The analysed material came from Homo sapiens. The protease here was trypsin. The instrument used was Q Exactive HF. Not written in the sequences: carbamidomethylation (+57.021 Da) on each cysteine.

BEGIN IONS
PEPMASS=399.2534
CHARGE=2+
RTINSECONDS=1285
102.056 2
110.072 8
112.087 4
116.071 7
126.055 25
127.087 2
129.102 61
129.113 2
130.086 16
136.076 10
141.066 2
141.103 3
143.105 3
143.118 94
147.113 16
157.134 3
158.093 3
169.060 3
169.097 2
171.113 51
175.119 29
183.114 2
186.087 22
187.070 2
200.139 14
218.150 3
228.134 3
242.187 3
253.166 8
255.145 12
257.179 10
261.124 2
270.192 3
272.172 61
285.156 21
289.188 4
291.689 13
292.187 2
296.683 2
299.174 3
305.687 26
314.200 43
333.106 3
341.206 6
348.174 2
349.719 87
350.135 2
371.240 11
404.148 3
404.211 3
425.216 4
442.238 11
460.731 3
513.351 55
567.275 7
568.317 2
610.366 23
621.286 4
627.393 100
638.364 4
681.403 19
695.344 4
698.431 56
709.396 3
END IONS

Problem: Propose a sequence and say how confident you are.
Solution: VANLKPR - fairly high, 95%

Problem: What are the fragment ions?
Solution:
112.09: imm. R-NH3
129.11: imm. R
143.12: a2
158.09: y1-NH3
171.11: b2
175.12: y1
186.09: int. AN
200.14: int. NL-CO
228.13: int. NL
242.19: int. LK
255.15: y2-NH3
257.18: y4^2
272.17: y2
285.16: b3
299.17: int. ANL
305.69: y5-NH3^2
314.20: y5^2
341.21: y6-NH3^2
349.72: y6^2
513.35: y4
610.37: y5-NH3
627.39: y5
681.40: y6-NH3
698.43: y6